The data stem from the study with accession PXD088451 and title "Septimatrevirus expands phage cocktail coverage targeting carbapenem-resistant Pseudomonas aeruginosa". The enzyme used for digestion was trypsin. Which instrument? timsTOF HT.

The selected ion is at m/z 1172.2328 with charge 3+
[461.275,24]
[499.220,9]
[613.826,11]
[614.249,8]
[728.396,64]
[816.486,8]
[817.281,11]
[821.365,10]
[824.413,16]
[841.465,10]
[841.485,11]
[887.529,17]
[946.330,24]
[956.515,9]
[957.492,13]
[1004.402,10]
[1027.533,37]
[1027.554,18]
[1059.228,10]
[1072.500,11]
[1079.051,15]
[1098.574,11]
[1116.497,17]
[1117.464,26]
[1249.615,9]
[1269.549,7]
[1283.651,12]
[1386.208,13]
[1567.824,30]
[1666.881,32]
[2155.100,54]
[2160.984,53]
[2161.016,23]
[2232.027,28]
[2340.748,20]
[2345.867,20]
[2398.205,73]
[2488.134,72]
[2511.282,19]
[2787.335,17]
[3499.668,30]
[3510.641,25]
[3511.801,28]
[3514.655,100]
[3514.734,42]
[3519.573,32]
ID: SADPQDMSTALGWSTSNVVNVAGQAADLPD[Carbamidomethyl]AAVAK - 0.20 or SADPQDMSTALGWSTSNVVNVAGQAADLPDAAVAK[Carbamidomethyl] - 0.20
Measured neutral mass: 3513.677 Da
Fragment ions (best match): y7 at 728.396, y8 at 841.485, y9 at 956.515, y10 at 1027.533, y11 at 1098.574, y12^2 at 613.826, y13 at 1283.651, y16 at 1567.824, y17 at 1666.881, y22 at 2155.100, y24 at 2398.205, y25 at 2511.282, b5 at 499.220, b6 at 614.249, b10 at 1004.402, b11 at 1117.464, b21 at 2160.984, b22 at 2232.027, b25 at 2488.134, b28 at 2787.335